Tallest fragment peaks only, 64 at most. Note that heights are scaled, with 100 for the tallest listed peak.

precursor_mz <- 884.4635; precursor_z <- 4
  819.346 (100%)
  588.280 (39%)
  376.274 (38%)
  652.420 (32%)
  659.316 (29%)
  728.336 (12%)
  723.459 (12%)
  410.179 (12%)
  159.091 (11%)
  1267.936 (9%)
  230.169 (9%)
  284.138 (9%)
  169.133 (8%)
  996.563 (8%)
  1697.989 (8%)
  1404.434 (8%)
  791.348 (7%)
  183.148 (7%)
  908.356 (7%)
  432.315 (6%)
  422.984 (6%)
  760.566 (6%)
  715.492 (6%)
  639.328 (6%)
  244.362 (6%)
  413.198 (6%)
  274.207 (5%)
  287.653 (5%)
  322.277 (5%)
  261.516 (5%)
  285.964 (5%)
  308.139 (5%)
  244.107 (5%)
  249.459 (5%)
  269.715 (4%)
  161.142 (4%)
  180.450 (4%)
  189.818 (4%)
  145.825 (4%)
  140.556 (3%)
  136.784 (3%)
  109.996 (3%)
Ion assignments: 376.274 (y1 +K[TMT6plex]); 652.420 (y3 +YI); 723.459 (y4 +A); 996.563 (y6 +SW); 588.280 (b3 +[TMT6plex]-NED); 659.316 (b4 +A); 819.346 (b5 +C[Carbamidomethyl]); 791.348 (a5); 244.107 (int(WG)); 284.138 (int(PW)); 159.091 (imm W); 230.169 (tag ion)
Possible identities:
* [TMT6plex]-NEDAC[Carbamidomethyl]PVGTVSAAPWGSSSILPISWAYIK[TMT6plex] 0.90
Formula: C155[13C]8H250N36[15N]2O47S | Calculated monoisotopic mass: 3533.8270 Da | Share of listed intensity explained: 63% | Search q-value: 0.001 | Source protein: Glycine dehydrogenase (decarboxylating), mitochondrial (GLDC, P23378) | Position in protein: 791-819 | Taxon: Homo sapiens | Measured neutral mass: 3533.825 Da

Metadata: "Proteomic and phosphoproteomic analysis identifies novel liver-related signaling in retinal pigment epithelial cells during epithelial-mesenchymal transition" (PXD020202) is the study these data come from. Sample: Homo sapiens. Experimental condition: strain: hiPSC-derived retinal pigment epithelium (from IMR-90 fibroblast iPSCs); material: cells. The digest was prepared with trypsin. Data were collected on Q Exactive. Peaks come from MaxQuant's processed lists, in which most multiply charged fragments are given as 1+.